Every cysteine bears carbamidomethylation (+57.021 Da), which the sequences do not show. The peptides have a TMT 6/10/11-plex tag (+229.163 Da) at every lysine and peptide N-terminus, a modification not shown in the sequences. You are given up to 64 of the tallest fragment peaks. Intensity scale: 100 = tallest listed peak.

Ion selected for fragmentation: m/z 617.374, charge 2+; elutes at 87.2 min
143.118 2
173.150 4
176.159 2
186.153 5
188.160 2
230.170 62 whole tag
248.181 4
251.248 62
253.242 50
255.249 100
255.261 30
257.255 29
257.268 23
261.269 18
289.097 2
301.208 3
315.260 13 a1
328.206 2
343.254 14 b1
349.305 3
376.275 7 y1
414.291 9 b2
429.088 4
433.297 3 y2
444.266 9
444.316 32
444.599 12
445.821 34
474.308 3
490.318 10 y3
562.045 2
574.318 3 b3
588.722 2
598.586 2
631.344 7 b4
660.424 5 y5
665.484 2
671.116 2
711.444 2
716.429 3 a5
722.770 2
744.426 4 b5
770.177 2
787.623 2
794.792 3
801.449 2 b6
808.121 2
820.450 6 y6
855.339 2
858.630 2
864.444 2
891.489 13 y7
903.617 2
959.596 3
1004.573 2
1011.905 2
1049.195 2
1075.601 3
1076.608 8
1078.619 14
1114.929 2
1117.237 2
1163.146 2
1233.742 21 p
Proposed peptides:
  IACGLGGK | highly likely, 90%
PTMs: only the fixed ones; Elemental formula: C48[13C]8H98N12[15N]2O14S; Share of listed intensity explained: 26%; Bonds covered: 7 of 7; Source protein: Importin-5 (A0A3Q2CMS3); Location: 342-349; Species: Cyprinodon variegatus; Measured neutral mass: 1232.733 Da; Residues whose order the peaks leave open: none

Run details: Taxonomy: Cyprinodon variegatus. Experimental condition: run type: fraction series; material: liver; sex: male; TMT mix: 5 ethinyl estradiol 100 ng/L pools and 5 solvent control (DMSO) pools; time: 7 days exposure. The sample was digested using trypsin. Acquisition instrument: LTQ Orbitrap Elite.